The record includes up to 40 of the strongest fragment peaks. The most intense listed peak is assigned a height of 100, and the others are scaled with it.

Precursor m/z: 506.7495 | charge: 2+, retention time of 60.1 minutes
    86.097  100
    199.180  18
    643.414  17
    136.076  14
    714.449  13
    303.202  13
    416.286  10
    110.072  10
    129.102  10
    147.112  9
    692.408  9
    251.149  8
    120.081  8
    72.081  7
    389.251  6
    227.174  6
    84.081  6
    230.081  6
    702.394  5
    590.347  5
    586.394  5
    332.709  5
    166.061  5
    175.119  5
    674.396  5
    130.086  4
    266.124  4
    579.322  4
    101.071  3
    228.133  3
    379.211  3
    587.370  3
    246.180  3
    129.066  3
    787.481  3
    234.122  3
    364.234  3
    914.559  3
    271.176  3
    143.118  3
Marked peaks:
- 86.097: Imm-L/I
- 136.076: Imm-Y
- 702.394: y5
- 175.119: y1
- 587.370: y4
Proposed sequence: YM[Oxidation]DLLWR - 98%
Molecular formula: C47H69N11O12S | Precursor error: -0.3 ppm | Intensity explained: 36% | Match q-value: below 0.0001 | Species: Homo sapiens
Likely also present: LLIHQSLAGGIIGVK [z=3] - y1 147.112, b2 227.174, y2 246.180, y3 303.202, y4 416.286, y6 586.394, y7 643.414, b6 692.408, y8 714.449

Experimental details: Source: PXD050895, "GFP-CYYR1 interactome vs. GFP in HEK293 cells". The sample was sourced from Homo sapiens. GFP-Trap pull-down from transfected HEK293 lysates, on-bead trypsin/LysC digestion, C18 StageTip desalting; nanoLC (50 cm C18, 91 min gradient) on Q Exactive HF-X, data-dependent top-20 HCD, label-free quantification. Sample details: strain: HEK293; material: cell lysate; extract: GFP-Trap affinity pull-down. Enzymatic digestion was performed using trypsin. Spectra were recorded on Q Exactive HF-X using HCD fragmentation.